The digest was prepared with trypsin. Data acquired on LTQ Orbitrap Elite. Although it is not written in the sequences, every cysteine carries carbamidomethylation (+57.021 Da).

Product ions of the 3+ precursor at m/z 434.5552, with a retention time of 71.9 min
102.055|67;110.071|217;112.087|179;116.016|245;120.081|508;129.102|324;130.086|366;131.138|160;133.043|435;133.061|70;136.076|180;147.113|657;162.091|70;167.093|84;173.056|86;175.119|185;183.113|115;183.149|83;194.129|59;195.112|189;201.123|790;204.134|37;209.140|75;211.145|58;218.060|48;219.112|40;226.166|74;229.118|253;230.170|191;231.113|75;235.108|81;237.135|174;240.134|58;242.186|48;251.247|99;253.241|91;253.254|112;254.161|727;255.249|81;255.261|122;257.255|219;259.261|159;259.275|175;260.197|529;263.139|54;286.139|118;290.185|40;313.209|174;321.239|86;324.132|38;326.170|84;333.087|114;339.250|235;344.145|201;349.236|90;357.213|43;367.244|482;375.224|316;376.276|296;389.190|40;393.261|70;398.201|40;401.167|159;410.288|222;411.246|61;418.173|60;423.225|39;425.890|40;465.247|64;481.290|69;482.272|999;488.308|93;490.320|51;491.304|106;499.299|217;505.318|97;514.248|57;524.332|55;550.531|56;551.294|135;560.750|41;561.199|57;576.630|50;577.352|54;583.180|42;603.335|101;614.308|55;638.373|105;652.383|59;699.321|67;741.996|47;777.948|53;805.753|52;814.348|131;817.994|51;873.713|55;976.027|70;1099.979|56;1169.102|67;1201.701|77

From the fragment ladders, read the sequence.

With a charge of 3+, the precursor at m/z 434.5552 amounts to 1300.644 Da as a neutral molecule.

y ladder, read from the C-terminal end, beginning with water plus a proton (19.018):
y1 147.113: +128.095 = K
y2 260.197: +113.084 = L/I
y3 375.224: +115.027 = D
y4 488.308: +113.084 = L/I
y5 603.335: +115.027 = D
Step from the last y ion to MH+: 698.32 = residues not identified by this step

Here is the b series, read from the N-terminus and starting from a proton (1.007):
b2 254.161: +253.154 = possibly P + R
b3 367.244: +113.083 = L/I
b4 482.272: +115.028 = D
b6 699.321: +217.049 = possibly C(+57.02) + G
b7 814.348: +115.027 = D

Combined: {253.154}LD{217.049}DLDLK. These steps give only the mass of each gap. L is written for L/I.

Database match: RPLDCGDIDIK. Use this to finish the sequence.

- RP: calculated 253.154, observed 253.154
- C(cam)G: calculated 217.052, observed 217.049
Calculated mass 1300.645 Da; observed 1300.644 Da.

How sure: very high, 99%
Peak annotations: 112.087 is immonium R-NH3, 129.102 is y1-H2O, 130.086 is y1-NH3, 133.043 is immonium C(cam), 147.113 is y1, 175.119 is b3-H2O(2+), 226.166 is a2, 237.135 is b2-NH3, 242.186 is y2-H2O, 254.161 is b2, 260.197 is y2, 286.139 is internal GDI, 326.170 is internal PLD, 333.087 is internal DCG, 339.250 is a3, 344.145 is internal DID, 349.236 is b3-H2O, 357.213 is y3-H2O, 367.244 is b3, 375.224 is y3, 401.167 is internal GDID, 465.247 is b4-NH3, 482.272 is b4, 488.308 is y4, 603.335 is y5, 699.321 is b6, 814.348 is b7